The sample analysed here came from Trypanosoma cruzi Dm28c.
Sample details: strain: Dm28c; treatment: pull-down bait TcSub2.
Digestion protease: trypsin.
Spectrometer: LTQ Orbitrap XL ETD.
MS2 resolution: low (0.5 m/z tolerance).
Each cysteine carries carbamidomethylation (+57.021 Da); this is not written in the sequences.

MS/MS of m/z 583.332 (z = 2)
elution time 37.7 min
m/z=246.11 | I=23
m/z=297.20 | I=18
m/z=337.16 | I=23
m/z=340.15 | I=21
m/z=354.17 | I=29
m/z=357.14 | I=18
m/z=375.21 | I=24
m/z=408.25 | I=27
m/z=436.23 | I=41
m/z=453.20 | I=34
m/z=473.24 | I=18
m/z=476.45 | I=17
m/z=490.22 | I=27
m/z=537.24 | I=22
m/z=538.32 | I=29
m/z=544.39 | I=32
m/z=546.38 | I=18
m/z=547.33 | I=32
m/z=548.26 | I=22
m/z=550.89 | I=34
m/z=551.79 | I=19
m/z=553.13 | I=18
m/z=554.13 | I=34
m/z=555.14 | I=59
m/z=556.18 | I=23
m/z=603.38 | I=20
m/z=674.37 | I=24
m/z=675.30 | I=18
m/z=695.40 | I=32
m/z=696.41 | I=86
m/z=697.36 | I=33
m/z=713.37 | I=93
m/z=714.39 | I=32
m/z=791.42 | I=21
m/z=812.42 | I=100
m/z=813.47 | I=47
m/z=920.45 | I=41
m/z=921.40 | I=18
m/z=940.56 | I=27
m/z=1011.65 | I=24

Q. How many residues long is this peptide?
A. 11 amino acid residues.

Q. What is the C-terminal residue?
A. The residue is lysine (K).

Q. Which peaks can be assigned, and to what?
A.
246.11 → y(2)
375.21 → y(3)
713.37 → y(6)
812.42 → y(7)
940.56 → y(8)
1011.65 → y(9)
555.14 → y(10)^2
354.17 → b(4)
453.20 → b(5)
791.42 → b(8)
920.45 → b(9)
337.16 → b(4)-NH3
436.23 → b(5)-NH3
357.14 → y(3)-H2O or y(6)^2
714.39 → y(6) 13C
813.47 → y(7) 13C
921.40 → b(9) 13C

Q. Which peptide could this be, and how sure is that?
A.
- GPAQVQPIEVK - 99%

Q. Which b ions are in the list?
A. b4, b5, b8 and b9.

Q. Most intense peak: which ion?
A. m/z: 812.42 | Ion: y(7) | Description: the last 7 residues (VQPIEVK), charge 1+